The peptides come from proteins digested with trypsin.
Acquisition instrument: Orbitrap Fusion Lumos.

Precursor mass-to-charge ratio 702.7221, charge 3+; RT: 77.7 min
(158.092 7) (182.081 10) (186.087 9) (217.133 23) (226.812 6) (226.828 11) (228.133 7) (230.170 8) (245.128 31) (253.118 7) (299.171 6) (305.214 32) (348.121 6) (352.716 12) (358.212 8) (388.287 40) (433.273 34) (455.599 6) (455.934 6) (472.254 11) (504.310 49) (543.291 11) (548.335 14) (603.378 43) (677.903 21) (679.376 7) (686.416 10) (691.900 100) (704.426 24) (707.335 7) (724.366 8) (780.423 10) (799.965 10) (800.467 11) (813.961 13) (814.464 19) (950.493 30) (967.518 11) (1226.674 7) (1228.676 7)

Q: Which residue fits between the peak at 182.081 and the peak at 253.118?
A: Between the peaks lies a gap of 71.037, matching alanine (A), for which the residue mass is 71.037.

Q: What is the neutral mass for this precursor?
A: Multiplying (m/z − 1.00728) by 3 gives a neutral mass of 2105.144 Da.

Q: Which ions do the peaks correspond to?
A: 691.90 b7^2; 504.31 b2; 603.38 b3; 433.27 b1; 305.21 cleaved tag; 245.13 internal PF; 950.49 b6; 704.43 b4; 217.13 internal PF-CO; 814.46 b9^2+i; 548.34 internal DK(tmtpro); 813.96 b9^2; 472.25 internal PFLN; 543.29 internal PFLNA; 686.42 b4-H2O; 780.42 internal TMDK(tmtpro); 182.08 y1; 186.09 internal NA; 358.21 internal PFL; 724.37 y6; 253.12 y2; 228.13 internal LN; 707.34 y6-NH3; 158.09 internal NA-CO; 679.38 internal MDK(tmtpro); 299.17 internal LNA; 348.12 internal TMD

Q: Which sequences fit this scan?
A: (tmtpro)-QAVTMDK(tmtpro)PFLNAY
Est. probability: 99%

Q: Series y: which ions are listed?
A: y1, y2 and y6.